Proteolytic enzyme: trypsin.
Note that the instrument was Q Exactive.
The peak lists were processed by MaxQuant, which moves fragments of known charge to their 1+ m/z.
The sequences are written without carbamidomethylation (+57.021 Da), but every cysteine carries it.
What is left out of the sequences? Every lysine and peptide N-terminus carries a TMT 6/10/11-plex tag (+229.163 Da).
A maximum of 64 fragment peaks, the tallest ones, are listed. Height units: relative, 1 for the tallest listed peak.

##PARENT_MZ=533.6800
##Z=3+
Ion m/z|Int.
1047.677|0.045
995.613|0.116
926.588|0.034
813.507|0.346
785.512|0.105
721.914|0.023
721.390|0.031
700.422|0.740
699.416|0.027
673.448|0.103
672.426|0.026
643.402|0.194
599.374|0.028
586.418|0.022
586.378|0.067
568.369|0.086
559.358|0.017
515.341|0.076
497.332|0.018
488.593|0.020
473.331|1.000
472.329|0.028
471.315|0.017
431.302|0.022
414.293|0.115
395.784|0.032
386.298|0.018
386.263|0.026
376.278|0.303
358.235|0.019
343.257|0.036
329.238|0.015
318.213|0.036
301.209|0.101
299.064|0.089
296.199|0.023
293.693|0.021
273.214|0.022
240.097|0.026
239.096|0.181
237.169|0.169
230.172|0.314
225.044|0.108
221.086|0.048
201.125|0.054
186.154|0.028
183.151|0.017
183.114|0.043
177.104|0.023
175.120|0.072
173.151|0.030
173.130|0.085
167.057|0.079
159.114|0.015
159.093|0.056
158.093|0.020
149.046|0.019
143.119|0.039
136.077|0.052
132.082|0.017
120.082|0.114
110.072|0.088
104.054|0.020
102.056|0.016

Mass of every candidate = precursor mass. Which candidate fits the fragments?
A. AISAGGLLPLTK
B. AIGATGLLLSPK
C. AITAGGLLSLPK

C, namely AITAGGLLSLPK. Totals of matched b and y ions: 3 for A, 11 for B and 13 for C.

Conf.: high
Ion assignments:
376.278  y1+
473.331  y2+
237.169  y2++
586.418  y3+
673.448  y4+
301.209  b1+
414.293  b2+
515.341  b3+
586.378  b4+
643.402  b5+
700.422  b6+
813.507  b7+
926.588  b8+
497.332  b3-H2O+
568.369  b4-H2O+
995.613  b9-H2O+
273.214  a1+
386.298  a2+
672.426  a6+
785.512  a7+
173.130  int. LS-CO
183.114  int. LS-H2O
201.125  int. LS
230.172  tag ion